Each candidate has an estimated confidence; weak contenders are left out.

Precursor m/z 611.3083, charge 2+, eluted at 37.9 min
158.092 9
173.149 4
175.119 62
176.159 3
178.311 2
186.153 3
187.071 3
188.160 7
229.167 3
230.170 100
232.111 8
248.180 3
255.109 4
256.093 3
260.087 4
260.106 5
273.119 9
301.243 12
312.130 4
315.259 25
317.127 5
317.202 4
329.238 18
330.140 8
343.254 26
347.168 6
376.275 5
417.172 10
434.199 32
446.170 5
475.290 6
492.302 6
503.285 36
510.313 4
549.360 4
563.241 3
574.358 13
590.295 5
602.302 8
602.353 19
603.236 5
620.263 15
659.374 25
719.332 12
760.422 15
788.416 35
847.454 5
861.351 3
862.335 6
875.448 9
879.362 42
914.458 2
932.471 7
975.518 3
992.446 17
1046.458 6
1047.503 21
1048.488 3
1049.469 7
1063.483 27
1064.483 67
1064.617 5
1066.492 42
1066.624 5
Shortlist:
1) [TMT6plex]-IC[Carbamidomethyl]VGESGDR	almost certain
Formula: C46[13C]4H85N14[15N]O18S; Calculated monoisotopic mass: 1220.6022 Da; Precursor error: -0.1 ppm; Cleavages seen: 8 of 8; Protein match: Large ribosomal subunit protein uL5 (Rpl11, Q9CXW4); Location: 24-32; Observed mass: 1220.602 Da; Order not fixed by the main ion series: none
Fragment matches:
| m/z | ion |
|---|---|
| 175.119 | y1 |
| 347.168 | y3 |
| 434.199 | y4 |
| 563.241 | y5 |
| 620.263 | y6 |
| 719.332 | y7 |
| 879.362 | y8 |
| 343.254 | b1 |
| 503.285 | b2 |
| 602.353 | b3 |
| 659.374 | b4 |
| 788.416 | b5 |
| 875.448 | b6 |
| 932.471 | b7 |
| 1047.503 | b8 |
| 158.092 | y1-NH3 |
| 273.119 | y2-NH3 |
| 330.140 | y3-NH3 |
| 417.172 | y4-NH3 |
| 603.236 | y6-NH3 |
| 861.351 | y8-H2O |
| 862.335 | y8-NH3 |
| 914.458 | b7-H2O |
| 315.259 | a1 |
| 475.290 | a2 |
| 574.358 | a3 |
| 760.422 | a5 |
| 847.454 | a6 |
| 602.302 | prec-H2O 2+ |
| 187.071 | internal GE |
| 232.111 | internal C[Carbamidomethyl]V-CO |
| 260.087 | internal SGD |
| 260.106 | internal C[Carbamidomethyl]V |
| 317.127 | internal C[Carbamidomethyl]VG |
| 446.170 | internal C[Carbamidomethyl]VGE |
| 230.170 | whole tag |

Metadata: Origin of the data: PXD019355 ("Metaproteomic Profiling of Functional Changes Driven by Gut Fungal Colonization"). In terms of species, the sample is from Mus musculus. Recorded for this sample: material: jejunal tissue. The proteins had been digested by trypsin. Tandem mass spectra were obtained on Orbitrap Fusion Lumos by means of HCD fragmentation.